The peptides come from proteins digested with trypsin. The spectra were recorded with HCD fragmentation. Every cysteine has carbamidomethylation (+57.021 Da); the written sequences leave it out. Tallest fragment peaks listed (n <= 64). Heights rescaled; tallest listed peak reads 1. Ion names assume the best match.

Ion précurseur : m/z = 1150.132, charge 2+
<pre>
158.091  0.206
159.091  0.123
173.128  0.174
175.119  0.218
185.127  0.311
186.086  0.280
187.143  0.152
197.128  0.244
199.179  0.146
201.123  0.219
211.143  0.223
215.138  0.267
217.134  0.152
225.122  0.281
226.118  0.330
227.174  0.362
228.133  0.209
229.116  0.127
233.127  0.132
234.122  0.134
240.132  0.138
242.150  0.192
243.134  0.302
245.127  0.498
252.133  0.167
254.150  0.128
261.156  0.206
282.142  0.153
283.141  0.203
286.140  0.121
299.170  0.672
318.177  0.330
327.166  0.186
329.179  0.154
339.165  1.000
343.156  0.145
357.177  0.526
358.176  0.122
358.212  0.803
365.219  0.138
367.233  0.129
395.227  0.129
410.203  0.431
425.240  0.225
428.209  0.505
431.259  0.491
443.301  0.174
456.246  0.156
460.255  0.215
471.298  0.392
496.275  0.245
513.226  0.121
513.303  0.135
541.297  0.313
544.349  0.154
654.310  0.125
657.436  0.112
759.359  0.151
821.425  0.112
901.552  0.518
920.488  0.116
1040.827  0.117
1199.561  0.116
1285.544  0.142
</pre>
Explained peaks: 215.138 = a2, 225.122 = b2-H2O, 243.134 = b2, 261.156 = y2, 286.140 = int. ADV, 299.170 = int. LNA, 318.177 = y3, 329.179 = a3, 339.165 = b3-H2O, 357.177 = b3, 358.212 = int. PFL, 410.203 = b4-H2O, 428.209 = b4, 431.259 = y4, 471.298 = int. PFLI, 513.303 = a5, 541.297 = b5, 544.349 = y5, 657.436 = y6, 901.552 = y8
Suggested sequence: ELNALLSDGSLADVPFLILGNK - probable
Elemental formula: C104H171N25O33
Calculated monoisotopic mass: 2298.2471 Da
Cleavages seen: 10 of 21
Measured neutral mass: 2298.249 Da